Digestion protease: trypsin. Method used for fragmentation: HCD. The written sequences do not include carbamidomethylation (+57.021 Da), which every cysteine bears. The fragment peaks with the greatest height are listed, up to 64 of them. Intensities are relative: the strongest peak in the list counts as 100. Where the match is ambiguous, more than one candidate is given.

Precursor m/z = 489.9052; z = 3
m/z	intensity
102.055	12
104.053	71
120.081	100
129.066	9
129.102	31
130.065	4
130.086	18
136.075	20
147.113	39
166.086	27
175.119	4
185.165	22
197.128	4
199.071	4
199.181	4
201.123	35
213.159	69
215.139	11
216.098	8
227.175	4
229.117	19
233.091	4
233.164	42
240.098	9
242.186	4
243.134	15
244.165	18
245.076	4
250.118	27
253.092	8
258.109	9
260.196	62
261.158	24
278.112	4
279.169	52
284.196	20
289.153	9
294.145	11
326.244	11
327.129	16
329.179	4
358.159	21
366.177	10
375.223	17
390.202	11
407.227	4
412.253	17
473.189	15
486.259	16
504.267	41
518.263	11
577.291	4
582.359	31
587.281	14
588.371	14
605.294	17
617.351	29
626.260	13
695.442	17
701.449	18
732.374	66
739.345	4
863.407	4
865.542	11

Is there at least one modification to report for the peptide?
No, nothing to report.

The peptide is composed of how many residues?
Residue count: 12.

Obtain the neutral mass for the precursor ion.
Neutral mass = 3 × (m/z − 1.00728) = 1466.694 Da.

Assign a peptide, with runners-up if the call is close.
FLEQSMDIEDLK [99%]

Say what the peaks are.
[(147.113, "y1"), (260.196, "y2"), (375.223, "y3"), (504.267, "y4"), (617.351, "y5"), (732.374, "y6"), (863.407, "y7"), (261.158, "b2"), (390.202, "b3"), (518.263, "b4"), (605.294, "b5"), (129.102, "y1-H2O"), (130.086, "y1-NH3"), (242.186, "y2-H2O"), (486.259, "y4-H2O"), (587.281, "b5-H2O"), (233.164, "a2"), (201.123, "int DI-CO"), (215.139, "int LE-CO"), (216.098, "int QS"), (229.117, "int DI"), (240.098, "int EQ-H2O"), (243.134, "int LE"), (245.076, "int ED"), (258.109, "int EQ"), (358.159, "int DIE"), (473.189, "int DIED"), (102.055, "imm(E)"), (104.053, "imm(M)"), (120.081, "imm(F)")]

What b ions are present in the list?
b2, b3, b4 and b5.

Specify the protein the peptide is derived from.
Chromosome-associated kinesin KIF4A (KIF4A, O95239), residues 1034 to 1045; number of other genes with the same peptide: 1.